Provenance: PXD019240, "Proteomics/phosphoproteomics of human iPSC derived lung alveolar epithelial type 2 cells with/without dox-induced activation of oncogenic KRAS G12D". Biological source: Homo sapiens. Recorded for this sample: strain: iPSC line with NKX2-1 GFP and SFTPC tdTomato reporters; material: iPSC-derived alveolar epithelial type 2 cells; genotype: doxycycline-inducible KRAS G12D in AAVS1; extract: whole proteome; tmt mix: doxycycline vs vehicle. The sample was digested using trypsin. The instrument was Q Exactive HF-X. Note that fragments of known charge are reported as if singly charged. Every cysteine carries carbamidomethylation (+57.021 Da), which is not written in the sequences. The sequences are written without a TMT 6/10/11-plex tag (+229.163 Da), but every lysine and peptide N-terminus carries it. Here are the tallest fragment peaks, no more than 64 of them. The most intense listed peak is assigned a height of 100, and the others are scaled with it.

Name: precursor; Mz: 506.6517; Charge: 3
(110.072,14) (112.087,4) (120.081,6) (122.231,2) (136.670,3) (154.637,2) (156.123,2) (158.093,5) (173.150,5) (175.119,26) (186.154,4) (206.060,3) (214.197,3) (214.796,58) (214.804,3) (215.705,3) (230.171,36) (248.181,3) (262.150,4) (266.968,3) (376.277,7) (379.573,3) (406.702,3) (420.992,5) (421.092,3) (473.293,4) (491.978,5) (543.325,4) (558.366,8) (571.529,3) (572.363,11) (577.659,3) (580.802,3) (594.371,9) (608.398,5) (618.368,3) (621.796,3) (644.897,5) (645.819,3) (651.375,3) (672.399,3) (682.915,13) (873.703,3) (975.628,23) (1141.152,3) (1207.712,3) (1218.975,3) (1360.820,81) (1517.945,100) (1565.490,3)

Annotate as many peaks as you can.
175.119 is y1 +R | 543.325 is y5 | 594.371 is y9^2+ | 618.368 is b4 | 975.628 is b5 +K | 572.363 is b7^2+ +PA | 158.093 is y1-17 | 1517.945 is precursor | 112.087 is imm R-17 | 230.171 is whole tag

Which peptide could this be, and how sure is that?
TSSLKPAVTR (firm, 98%)

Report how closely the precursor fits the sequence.
Compared with the calculated m/z (506.6520), the error amounts to -0.7 ppm.

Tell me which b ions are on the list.
b4, b5 and b7.